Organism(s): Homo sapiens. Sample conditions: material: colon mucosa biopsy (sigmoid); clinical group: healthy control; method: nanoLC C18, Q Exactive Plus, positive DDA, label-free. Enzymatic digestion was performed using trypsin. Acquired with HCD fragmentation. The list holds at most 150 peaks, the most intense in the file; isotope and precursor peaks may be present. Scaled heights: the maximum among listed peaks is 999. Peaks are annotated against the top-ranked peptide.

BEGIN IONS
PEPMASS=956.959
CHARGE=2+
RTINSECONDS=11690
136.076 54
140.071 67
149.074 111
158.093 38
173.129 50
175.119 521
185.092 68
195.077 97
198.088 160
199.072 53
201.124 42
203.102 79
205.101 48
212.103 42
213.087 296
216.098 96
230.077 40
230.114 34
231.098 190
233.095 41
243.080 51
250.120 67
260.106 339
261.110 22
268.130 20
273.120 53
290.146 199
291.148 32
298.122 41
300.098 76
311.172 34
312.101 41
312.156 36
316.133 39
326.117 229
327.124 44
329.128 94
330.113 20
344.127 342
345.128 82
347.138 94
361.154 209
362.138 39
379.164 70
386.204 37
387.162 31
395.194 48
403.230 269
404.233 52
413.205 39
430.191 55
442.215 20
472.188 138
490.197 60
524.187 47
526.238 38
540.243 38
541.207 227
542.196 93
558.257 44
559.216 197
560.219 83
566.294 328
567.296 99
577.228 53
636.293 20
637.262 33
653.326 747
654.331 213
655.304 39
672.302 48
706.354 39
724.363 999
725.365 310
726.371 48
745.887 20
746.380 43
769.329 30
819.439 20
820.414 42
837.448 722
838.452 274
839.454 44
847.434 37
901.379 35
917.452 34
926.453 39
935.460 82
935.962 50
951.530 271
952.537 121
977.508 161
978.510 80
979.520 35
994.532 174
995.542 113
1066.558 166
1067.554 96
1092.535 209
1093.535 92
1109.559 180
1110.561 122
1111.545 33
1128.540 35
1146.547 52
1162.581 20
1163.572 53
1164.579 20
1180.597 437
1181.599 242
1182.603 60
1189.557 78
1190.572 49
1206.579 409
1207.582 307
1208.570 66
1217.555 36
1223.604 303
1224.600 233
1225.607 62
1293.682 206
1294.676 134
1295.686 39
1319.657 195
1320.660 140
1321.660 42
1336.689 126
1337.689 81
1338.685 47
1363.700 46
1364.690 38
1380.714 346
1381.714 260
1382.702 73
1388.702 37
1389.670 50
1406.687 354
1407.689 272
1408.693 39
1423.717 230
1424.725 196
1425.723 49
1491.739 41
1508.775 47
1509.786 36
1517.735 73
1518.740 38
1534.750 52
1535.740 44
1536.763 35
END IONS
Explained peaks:
724.363  y6
653.326  y5
837.448  y7
175.119  y1
1206.579  y10-NH3
1406.687  y12-NH3
344.127  b3-H2O
260.106  int MQ
566.294  y4
725.365  y6 iso1
1207.582  y10-NH3 iso1
1223.604  y10
213.087  b2-H2O
838.452  y7 iso1
1407.689  y12-NH3 iso1
403.230  y3
1224.600  y10 iso1
1423.717  y12
654.331  y5 iso1
361.154  int TMQ
1092.535  y9-NH3
290.146  y2
559.216  b5-H2O
1424.725  y12 iso1
1319.657  y11-NH3
231.098  b2
1109.559  y9
994.532  y8
977.508  y8-NH3
198.088  int QS-H2O
1320.660  y11-NH3 iso1
472.188  b4-H2O
1336.689  y11
1110.561  y9 iso1
995.542  y8 iso1
567.296  y4 iso1
216.098  int QS
329.128  int MQS-H2O
347.138  int MQS
1093.535  y9-NH3 iso1
560.219  b5-H2O iso1
345.128  b3-H2O iso1
1337.689  y11 iso1
978.510  y8-NH3 iso1
203.102  a2
1189.557  b10
1225.607  y10 iso2
490.197  b4
430.191  int SLND
136.076  imm Y
577.228  b5
273.120  y2-NH3
1534.750  y13-NH3
404.233  y3 iso1
173.129  int SL-CO
1425.723  y12 iso2
726.371  y6 iso2
205.101  int TM-CO
672.302  b6-H2O
1338.685  y11 iso2
839.454  y7 iso2
201.124  int SL
820.414  y7-NH3
1321.660  y11-NH3 iso2
233.095  int TM
230.077  int ND
1408.693  y12-NH3 iso2
706.354  y6-H2O
362.138  b3
158.093  y1-NH3
386.204  y3-NH3
901.379  b8-H2O
979.520  y8-NH3 iso2
291.148  y2 iso1
387.162  int NDR[+0.9840]
261.110  int MQ iso1
636.293  y5-NH3
819.439  y7-H2O
Suggested sequence: ETMQSLNDR[+0.9840]LASYLDR
How sure: 99%
Mods: citrullination on R9
Molecular formula: C79H129N23O30S
Intensity explained: 69%
Cleavages seen: 14 of 15
From protein: Keratin, type I cytoskeletal 18 (KRT18, P05783)
Location: 82-97
Protein's organism: Homo sapiens
Stretches of unproven order: E1-T2